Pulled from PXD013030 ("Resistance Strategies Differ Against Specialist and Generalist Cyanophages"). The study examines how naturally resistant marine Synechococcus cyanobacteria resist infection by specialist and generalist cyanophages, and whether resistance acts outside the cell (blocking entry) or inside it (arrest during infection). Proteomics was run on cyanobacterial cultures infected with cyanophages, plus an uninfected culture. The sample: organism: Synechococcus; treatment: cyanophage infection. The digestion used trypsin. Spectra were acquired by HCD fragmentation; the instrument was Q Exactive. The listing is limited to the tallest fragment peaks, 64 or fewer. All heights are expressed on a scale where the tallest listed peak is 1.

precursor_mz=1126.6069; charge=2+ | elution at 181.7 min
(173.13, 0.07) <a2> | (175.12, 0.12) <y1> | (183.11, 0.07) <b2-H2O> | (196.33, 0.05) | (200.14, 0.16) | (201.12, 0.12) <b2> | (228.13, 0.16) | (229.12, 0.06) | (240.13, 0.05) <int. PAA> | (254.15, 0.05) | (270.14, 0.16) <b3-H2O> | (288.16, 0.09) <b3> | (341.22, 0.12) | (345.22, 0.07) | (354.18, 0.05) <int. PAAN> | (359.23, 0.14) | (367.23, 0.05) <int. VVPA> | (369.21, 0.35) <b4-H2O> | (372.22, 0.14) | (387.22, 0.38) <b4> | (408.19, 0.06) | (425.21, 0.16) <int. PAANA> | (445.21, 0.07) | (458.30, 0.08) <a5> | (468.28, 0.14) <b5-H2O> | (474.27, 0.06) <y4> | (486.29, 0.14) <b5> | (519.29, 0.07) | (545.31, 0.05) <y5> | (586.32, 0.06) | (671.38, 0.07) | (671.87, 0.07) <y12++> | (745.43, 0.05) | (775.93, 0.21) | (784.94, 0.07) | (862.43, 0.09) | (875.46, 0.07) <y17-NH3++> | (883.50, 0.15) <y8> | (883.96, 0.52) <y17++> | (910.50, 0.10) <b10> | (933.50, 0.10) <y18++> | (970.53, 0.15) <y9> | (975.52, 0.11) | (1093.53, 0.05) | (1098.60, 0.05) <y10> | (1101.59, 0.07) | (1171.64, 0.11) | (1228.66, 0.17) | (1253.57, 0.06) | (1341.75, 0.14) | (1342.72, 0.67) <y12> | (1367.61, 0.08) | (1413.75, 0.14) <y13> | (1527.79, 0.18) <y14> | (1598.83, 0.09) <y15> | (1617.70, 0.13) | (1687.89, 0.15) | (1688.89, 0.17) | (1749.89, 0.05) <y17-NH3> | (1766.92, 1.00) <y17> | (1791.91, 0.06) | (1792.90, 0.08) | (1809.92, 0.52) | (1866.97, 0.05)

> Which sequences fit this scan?
VTSVVPAANAPFQSPQLADALR
Match confidence: very high

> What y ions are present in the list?
y1, y4, y5, y8, y9, y10, y12, y13, y14, y15, y17 and y18.